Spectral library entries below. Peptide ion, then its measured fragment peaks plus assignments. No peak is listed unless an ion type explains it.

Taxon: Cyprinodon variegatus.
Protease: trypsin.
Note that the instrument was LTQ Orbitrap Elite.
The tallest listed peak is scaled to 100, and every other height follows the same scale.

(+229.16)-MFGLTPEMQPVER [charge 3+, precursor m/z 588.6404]
101.070 4 imm. Q
104.053 9 imm. M
120.080 5 imm. F
169.134 10 internal PV-28
175.119 21 y1
181.097 6 internal TP-18
197.128 5 internal PV
199.108 23 internal TP
209.092 4 internal PE-18
227.102 30 internal PE
230.170 31 whole tag
250.644 4 y4(2+)
260.106 4 internal MQ
287.134 6 y2-17
304.161 5 y2
326.172 4 internal PVE
333.216 11 a1
361.211 25 b1
403.229 6 y3
480.283 7 a2
483.256 9 y4-17
500.283 40 y4
508.280 16 b2
537.304 7 a3
565.301 100 b3
611.313 11 y5-17
628.338 8 y5
650.389 31 a4
678.385 39 b4
751.432 6 a5
759.379 29 y6
761.420 8 b5-18
779.432 16 b5
870.412 4 y7-18
888.423 24 y7
985.478 20 y8
Estimated confidence: 0.99

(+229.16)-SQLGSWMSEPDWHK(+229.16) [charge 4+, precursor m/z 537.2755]
104.053 12 imm. M
110.071 21 imm. H
159.092 100 imm. W
189.087 10 internal SE-28
213.087 19 internal PD
217.082 9 internal SE
230.170 53 whole tag
246.124 10 internal SW-28
274.119 11 internal SW
317.202 21 b1
376.276 63 y1
399.166 7 internal PDW
407.725 7 y4(2+)
417.265 13 a2
447.244 6 y5-18(2+)
511.768 8 y6-18(2+)
513.334 92 y2
530.349 11 a3
558.343 10 b3
615.365 28 b4
674.406 11 a5
682.387 19 y3-17
684.389 10 b5-18
699.413 41 y3
702.398 26 b5
814.439 7 y4
911.493 65 y5
Estimated confidence: 0.99